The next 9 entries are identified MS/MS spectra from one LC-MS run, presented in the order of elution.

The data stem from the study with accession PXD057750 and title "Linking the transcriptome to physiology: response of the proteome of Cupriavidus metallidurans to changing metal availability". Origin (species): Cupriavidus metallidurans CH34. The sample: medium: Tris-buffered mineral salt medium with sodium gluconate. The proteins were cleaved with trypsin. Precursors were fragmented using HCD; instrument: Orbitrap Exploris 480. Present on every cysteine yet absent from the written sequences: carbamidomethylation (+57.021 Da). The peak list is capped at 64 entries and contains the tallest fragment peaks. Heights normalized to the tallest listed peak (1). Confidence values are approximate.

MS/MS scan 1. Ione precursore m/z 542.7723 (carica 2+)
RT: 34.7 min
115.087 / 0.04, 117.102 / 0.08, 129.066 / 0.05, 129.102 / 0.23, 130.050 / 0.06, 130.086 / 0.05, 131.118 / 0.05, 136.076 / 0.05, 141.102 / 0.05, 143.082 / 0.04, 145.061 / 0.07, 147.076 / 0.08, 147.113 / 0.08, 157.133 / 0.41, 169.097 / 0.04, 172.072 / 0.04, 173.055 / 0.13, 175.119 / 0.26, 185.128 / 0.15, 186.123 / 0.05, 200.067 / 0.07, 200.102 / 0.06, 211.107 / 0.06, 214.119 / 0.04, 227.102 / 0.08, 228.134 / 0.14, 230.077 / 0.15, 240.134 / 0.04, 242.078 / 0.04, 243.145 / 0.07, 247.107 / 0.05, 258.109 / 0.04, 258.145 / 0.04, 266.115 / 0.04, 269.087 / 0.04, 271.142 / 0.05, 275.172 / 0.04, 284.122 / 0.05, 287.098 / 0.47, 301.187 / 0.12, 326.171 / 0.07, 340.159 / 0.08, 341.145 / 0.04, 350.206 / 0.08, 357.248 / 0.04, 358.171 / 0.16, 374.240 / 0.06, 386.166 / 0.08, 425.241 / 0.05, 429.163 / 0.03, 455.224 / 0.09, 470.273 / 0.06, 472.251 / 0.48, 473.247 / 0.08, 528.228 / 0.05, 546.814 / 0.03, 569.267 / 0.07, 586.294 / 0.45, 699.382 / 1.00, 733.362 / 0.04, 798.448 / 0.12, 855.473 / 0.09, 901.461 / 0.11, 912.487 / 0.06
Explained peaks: 175.119 (y(1)), 472.251 (y(4)), 586.294 (y(5)), 699.382 (y(6)), 798.448 (y(7)), 855.473 (y(8)), 912.487 (y(9)), 173.055 (b(2)), 230.077 (b(3)), 287.098 (b(4)), 386.166 (b(5)), 358.171 (y(3)-NH3), 455.224 (y(4)-NH3), 569.267 (y(5)-NH3), 269.087 (b(4)-H2O), 145.061 (a(2)), 141.102 (internal PA-CO), 169.097 (internal PA), 172.072 (internal GGG), 214.119 (internal GGV), 228.134 (internal LN), 271.142 (internal GGGV)
Shortlist: {"DGGGVLNPAER": "99%"}

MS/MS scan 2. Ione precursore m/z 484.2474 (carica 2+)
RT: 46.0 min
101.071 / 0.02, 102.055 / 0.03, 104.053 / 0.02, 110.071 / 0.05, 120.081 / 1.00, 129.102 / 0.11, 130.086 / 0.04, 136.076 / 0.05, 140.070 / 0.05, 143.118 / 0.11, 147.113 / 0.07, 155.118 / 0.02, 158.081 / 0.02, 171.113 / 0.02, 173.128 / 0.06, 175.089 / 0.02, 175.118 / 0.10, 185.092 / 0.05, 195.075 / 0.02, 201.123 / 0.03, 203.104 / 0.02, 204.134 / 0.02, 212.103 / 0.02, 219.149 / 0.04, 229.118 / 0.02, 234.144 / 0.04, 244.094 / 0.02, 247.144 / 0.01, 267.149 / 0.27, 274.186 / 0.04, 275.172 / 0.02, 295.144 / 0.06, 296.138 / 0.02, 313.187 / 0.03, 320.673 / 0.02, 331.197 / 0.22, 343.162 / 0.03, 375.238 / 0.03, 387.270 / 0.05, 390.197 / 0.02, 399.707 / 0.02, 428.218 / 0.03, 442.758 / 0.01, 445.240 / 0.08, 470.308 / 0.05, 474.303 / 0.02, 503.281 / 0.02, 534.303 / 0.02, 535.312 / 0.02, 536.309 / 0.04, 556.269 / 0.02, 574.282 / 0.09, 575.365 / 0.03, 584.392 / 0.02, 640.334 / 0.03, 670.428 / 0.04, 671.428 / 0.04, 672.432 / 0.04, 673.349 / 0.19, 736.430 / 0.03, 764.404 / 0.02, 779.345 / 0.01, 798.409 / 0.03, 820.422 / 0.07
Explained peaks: 147.113 (y(1)), 234.144 (y(2)), 331.197 (y(3)), 445.240 (y(4)), 574.282 (y(5)), 673.349 (y(6)), 820.422 (y(7)), 295.144 (b(2)), 129.102 (y(1)-H2O), 130.086 (y(1)-NH3), 313.187 (y(3)-H2O), 428.218 (y(4)-NH3), 556.269 (y(5)-H2O), 267.149 (a(2)), 185.092 (internal PS), 201.123 (internal VE-CO), 212.103 (internal NP), 219.149 (internal FV-CO), 229.118 (internal VE), 244.094 (internal EN), 247.144 (internal FV), 343.162 (internal VEN), 102.055 (imm. E), 120.081 (imm. F)
Shortlist: {"FFVENPSK": "99%"}

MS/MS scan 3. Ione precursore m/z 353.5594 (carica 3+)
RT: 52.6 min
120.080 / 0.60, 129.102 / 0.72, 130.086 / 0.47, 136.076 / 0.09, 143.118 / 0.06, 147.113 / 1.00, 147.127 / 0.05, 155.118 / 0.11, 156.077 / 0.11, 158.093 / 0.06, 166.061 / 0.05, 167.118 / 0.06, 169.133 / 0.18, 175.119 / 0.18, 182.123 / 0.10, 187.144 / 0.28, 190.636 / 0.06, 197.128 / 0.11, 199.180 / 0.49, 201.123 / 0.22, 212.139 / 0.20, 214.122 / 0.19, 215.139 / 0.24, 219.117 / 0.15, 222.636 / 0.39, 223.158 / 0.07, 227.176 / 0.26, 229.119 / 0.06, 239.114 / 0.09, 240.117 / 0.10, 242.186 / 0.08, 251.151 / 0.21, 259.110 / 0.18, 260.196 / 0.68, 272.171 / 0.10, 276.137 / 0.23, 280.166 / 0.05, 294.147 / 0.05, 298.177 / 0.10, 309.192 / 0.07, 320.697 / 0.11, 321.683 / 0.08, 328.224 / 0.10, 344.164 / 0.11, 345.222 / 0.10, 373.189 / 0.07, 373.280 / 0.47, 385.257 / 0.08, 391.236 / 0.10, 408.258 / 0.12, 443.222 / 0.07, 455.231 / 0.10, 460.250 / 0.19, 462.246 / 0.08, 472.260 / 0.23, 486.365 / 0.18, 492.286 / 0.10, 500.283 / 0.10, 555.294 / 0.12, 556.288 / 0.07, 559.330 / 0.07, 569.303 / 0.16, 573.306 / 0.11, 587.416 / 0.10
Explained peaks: 147.113 (y(1)), 260.196 (y(2)), 373.280 (y(3)), 187.144 (y(3)^2), 486.365 (y(4)), 587.416 (y(5)), 276.137 (b(2)), 373.189 (b(3)), 472.260 (b(4)), 573.306 (b(5)), 129.102 (y(1)-H2O), 130.086 (y(1)-NH3), 242.186 (y(2)-H2O), 212.139 (b(2)-CH4SO), 259.110 (b(2)-NH3), 309.192 (b(3)-CH4SO), 408.258 (b(4)-CH4SO), 455.231 (b(4)-NH3), 555.294 (b(5)-H2O), 391.236 (b(7)-H2O^2), 280.166 (internal PVT-H2O), 298.177 (internal PVT), 328.224 (internal TIL), 344.164 (internal M(ox)PV)
Shortlist: {"KM(ox)PVTILLK": "99%"}

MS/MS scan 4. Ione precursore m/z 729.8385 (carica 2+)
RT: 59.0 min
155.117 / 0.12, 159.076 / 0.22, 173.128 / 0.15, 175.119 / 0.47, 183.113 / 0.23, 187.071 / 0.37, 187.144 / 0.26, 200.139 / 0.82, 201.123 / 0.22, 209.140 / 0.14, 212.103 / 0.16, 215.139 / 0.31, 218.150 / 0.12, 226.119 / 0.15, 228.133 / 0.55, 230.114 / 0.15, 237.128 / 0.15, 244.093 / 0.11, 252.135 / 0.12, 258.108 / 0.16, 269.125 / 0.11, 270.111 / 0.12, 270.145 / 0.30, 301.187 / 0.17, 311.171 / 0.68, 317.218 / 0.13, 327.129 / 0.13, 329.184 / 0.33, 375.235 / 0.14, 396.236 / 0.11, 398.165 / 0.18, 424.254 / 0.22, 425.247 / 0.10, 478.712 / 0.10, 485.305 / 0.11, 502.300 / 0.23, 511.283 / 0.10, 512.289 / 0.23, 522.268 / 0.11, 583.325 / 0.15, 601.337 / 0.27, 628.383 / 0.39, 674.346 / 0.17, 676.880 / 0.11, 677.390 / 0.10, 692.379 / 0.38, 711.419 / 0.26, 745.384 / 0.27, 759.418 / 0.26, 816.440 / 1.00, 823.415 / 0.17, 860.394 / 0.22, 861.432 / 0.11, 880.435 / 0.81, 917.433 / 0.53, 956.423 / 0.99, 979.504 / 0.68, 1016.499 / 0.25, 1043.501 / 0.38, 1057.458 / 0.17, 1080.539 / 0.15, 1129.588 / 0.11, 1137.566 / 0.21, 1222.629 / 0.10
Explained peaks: 175.119 (y(1)), 375.235 (y(3)), 522.268 (y(4)), 692.379 (y(6)), 823.415 (y(7)), 880.435 (y(8)), 1043.501 (y(9)), 187.071 (b(2)), 258.108 (b(3)), 759.418 (y(7)-CH4SO), 816.440 (y(8)-CH4SO), 979.504 (y(9)-CH4SO), 1137.566 (y(11)-CH4SO), 398.165 (b(5)-H2O), 159.076 (a(2)), 230.114 (a(3)), 244.093 (internal DAG)
Shortlist: {"ADAGTYGMGIM(ox)TVR": "99%"}

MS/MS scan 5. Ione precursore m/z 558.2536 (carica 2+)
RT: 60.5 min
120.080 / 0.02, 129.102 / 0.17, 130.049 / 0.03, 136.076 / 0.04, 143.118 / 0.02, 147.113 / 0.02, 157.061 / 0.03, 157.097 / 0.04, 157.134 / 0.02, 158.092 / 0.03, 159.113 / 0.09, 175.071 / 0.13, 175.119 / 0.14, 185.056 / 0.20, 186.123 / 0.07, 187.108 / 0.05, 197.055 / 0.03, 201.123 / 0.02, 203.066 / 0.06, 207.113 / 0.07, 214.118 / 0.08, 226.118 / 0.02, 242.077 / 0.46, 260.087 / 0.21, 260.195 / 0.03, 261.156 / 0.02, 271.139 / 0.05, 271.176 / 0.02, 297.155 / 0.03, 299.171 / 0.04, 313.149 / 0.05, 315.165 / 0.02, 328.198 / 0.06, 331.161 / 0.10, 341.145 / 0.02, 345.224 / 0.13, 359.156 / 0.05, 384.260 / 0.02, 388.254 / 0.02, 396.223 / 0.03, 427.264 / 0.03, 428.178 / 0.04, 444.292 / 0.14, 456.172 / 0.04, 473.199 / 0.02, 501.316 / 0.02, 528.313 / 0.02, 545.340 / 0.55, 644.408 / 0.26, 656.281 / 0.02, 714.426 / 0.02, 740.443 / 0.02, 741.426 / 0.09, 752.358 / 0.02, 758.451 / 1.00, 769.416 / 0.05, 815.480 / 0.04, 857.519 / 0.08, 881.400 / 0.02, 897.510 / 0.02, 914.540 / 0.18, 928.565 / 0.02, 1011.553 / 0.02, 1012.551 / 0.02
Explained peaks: 175.119 (y(1)), 752.358 (y(6)), 881.400 (y(7)), 158.092 (y(1)-NH3), 207.113 (a(2)), 120.080 (imm. F)
Shortlist: {"SFEDVSEFR": "90%"}
Another precursor seems to contribute: DSGVNVTVGLR, charge 2, m/z 558.80; its peaks: 203.066 (b(2)), 260.087 (b(3)), 345.224 (y(3)), 359.156 (b(4)), 444.292 (y(4)), 473.199 (b(5)), 545.340 (y(5)), 644.408 (y(6)), 758.451 (y(7)), 857.519 (y(8)), 914.540 (y(9))

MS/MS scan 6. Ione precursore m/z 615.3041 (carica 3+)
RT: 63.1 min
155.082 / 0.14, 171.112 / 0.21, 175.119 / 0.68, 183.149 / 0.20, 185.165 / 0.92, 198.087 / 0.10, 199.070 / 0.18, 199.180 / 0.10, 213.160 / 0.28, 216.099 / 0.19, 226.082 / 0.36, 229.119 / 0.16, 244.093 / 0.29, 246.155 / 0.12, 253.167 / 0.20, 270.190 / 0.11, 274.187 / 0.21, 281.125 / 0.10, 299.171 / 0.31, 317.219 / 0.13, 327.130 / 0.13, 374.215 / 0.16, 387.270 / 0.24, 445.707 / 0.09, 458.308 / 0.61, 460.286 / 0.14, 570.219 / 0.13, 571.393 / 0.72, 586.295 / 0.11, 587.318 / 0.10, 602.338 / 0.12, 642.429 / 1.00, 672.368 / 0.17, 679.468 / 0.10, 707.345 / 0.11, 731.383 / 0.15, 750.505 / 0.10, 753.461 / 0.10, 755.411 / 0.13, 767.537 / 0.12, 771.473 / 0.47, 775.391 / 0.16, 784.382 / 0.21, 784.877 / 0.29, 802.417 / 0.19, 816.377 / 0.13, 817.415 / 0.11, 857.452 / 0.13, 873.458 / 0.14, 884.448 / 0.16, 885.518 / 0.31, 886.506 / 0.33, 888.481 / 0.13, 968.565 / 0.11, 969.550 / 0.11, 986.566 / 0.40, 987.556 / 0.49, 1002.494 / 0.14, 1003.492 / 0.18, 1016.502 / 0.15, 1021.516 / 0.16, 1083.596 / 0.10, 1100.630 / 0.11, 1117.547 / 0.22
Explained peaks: 175.119 (y(1)), 460.286 (y(4)), 672.368 (y(6)), 816.377 (y(15)^2), 213.160 (b(2)), 884.448 (y(8)-CH4SO), 784.382 (y(15)-CH4SO^2), 185.165 (a(2)), 784.877 (y(15)-CH4SO^2+i)
Shortlist: {"VIGPSFSAHEM(ox)PDVVSR": "90%"}
Another precursor seems to contribute: ENTNEALALVR, charge 2, m/z 615.33; its peaks: 244.093 (b(2)), 274.187 (y(2)), 387.270 (y(3)), 458.308 (y(4)), 571.393 (y(5)), 642.429 (y(6)), 771.473 (y(7)), 885.518 (y(8)), 986.566 (y(9))

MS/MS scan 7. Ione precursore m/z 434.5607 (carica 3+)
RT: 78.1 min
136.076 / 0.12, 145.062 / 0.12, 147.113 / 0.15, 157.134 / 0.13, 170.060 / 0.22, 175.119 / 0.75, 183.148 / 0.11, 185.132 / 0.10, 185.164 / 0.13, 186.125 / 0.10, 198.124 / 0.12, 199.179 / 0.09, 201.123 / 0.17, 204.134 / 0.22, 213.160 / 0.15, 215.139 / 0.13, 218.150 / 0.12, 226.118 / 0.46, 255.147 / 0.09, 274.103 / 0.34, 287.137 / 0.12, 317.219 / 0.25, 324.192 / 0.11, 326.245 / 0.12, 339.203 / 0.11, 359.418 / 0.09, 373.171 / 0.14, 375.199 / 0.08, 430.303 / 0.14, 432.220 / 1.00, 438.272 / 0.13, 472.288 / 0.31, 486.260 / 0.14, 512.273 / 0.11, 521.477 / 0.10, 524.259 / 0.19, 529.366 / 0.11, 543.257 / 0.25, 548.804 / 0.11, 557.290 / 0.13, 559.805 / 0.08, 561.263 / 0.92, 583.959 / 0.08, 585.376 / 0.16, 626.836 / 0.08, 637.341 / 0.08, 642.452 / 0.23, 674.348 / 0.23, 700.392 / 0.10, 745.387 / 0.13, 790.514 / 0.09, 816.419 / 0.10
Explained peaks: 175.119 (y(1)), 375.199 (y(3)), 432.220 (y(4)), 561.263 (y(5)), 674.348 (y(6)), 745.387 (y(7)), 816.419 (y(8)), 145.062 (b(2)), 274.103 (b(3)), 373.171 (b(4)), 486.260 (b(5)), 557.290 (b(6)), 287.137 (y(2)-NH3), 543.257 (y(5)-H2O), 185.164 (internal VL-CO), 213.160 (internal VL)
Shortlist: {"SGEVLAALEGAER": "99%"}

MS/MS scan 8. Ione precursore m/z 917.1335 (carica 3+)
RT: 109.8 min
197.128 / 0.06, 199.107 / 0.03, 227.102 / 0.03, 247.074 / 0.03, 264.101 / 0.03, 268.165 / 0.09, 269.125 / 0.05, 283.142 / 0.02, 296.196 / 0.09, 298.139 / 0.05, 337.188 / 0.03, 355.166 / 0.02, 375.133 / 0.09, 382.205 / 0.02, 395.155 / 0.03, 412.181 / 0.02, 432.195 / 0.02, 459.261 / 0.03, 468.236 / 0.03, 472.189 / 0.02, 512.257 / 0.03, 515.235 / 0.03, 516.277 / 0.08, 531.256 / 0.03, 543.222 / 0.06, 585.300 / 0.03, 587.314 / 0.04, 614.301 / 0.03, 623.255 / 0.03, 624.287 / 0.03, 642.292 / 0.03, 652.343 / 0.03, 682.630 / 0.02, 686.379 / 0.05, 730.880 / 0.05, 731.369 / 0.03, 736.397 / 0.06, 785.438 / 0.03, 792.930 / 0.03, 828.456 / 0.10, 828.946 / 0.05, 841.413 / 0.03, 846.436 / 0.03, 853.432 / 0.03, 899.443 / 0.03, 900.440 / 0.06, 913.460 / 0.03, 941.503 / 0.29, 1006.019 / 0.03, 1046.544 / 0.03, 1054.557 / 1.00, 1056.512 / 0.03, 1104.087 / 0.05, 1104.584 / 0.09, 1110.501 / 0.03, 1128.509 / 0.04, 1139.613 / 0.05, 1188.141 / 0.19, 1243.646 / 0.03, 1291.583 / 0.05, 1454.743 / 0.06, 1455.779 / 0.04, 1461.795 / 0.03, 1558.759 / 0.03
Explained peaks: 652.343 (y(12)^2), 736.397 (y(14)^2), 792.930 (y(15)^2), 828.456 (y(16)^2), 941.503 (y(18)^2), 1006.019 (y(19)^2), 1054.557 (y(20)^2), 1104.087 (y(21)^2), 1139.613 (y(22)^2), 1188.141 (y(23)^2), 247.074 (b(2)), 375.133 (b(3)), 472.189 (b(4)), 543.222 (b(5)), 642.292 (b(6)), 1454.743 (y(14)-NH3), 1243.646 (y(24)-NH3^2), 624.287 (b(6)-H2O), 913.460 (b(18)-H2O^2), 197.128 (internal VP), 199.107 (internal PE-CO), 227.102 (internal PE), 268.165 (internal PAV), 298.139 (internal PEA), 412.181 (internal DQPA), 1104.584 (y(21)^2+i)
Shortlist: {"MDQPAVPEPEALPAGRPSVTMAVVMR": "90%"}
Another precursor seems to contribute: SETTHTAIDTAYPGNLFM(ox)VVAPSGAGK, charge 3, m/z 917.78; its peaks: 516.277 (y(6)), 587.314 (y(7)), 686.379 (y(8)), 1128.509 (b(11)), 1291.583 (b(12))

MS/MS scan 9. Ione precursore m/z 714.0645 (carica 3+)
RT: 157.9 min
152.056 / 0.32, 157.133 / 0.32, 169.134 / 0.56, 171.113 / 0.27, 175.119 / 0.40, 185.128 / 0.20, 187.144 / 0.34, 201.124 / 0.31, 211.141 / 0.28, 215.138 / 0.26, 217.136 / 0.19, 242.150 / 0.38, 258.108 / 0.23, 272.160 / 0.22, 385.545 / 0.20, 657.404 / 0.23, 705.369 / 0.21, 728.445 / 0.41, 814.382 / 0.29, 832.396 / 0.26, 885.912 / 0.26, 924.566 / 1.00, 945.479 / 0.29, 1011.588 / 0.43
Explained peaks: 175.119 (y(1)), 657.404 (y(6)), 728.445 (y(7)), 924.566 (y(9)), 1011.588 (y(10)), 832.396 (b(8)), 945.479 (b(9)), 814.382 (b(8)-H2O), 157.133 (internal IA-CO), 171.113 (internal VA), 185.128 (internal IA), 242.150 (internal ALG), 272.160 (internal IAS)
Shortlist: {"NAAM(ox)IESVLIASPVAQALGIR": "90%"}